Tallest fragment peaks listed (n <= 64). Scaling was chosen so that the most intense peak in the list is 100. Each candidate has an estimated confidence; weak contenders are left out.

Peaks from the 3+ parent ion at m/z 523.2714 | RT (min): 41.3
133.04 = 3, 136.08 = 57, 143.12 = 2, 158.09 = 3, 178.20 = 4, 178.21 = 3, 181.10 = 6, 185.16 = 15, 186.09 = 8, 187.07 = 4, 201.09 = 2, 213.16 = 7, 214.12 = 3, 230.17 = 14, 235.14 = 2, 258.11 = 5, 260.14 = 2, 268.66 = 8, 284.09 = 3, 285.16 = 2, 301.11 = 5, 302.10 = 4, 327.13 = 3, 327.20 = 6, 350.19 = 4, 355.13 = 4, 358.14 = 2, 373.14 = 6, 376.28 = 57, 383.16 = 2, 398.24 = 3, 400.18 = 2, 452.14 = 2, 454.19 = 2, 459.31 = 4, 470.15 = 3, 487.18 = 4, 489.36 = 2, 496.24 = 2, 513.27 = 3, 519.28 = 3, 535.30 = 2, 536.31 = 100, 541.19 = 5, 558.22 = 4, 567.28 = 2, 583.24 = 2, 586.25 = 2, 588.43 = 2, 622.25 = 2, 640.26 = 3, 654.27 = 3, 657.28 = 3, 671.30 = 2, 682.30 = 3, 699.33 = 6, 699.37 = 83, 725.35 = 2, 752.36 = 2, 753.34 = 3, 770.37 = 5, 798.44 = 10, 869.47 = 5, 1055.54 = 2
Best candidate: LVNADGEAVYC[Carbamidomethyl]K[TMT6plex]
Confidence in the match: 0.99
Monoisotopic mass: 1566.7915 Da
Precursor mass error: +0.6 ppm
Bond coverage: 9 of 11
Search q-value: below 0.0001
Protein: Catalase (Cat, P24270)
Position in protein: 222-233
Measured neutral mass: 1566.792 Da
Order taken from the database: L1-V2, G6-E7
Peak assignments: [(376.28, "y(1) +K[TMT6plex]"), (536.31, "y(2) +C[Carbamidomethyl]"), (268.66, "y(2)(2+)"), (699.37, "y(3) +Y"), (350.19, "y(3)(2+)"), (798.44, "y(4) +V"), (869.47, "y(5) +A"), (1055.54, "y(7) +GE"), (213.16, "b(2) +LV"), (327.20, "b(3) +N"), (398.24, "b(4) +A"), (513.27, "b(5) +D"), (699.33, "b(7) +GE"), (770.37, "b(8) +A"), (519.28, "y(2)-NH3"), (260.14, "y(2)-NH3(2+)"), (496.24, "b(5)-NH3"), (682.30, "b(7)-NH3"), (752.36, "b(8)-H2O"), (753.34, "b(8)-NH3"), (185.16, "a(2)"), (158.09, "internal NA-CO"), (186.09, "internal NA"), (187.07, "internal AD"), (201.09, "internal EA"), (214.12, "internal VN"), (258.11, "internal GEA"), (284.09, "internal DGE-H2O"), (285.16, "internal VNA"), (301.11, "internal NAD"), (302.10, "internal DGE"), (358.14, "internal NADG"), (373.14, "internal ADGE"), (400.18, "internal VNAD"), (133.04, "imm(C(cam))"), (136.08, "imm(Y)"), (230.17, "whole tag")]

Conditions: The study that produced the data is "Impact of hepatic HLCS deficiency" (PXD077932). Sample organism: Mus musculus. Sample details: run type: fraction series; material: liver; genotype: Hlcs floxed; time: 24 h fasted; tmt mix: eGFP-injected control and iCre-injected Hlcs liver knockout; fraction: 20. Proteolytic enzyme: trypsin. Spectra were acquired by HCD fragmentation; the instrument was Orbitrap Fusion Lumos.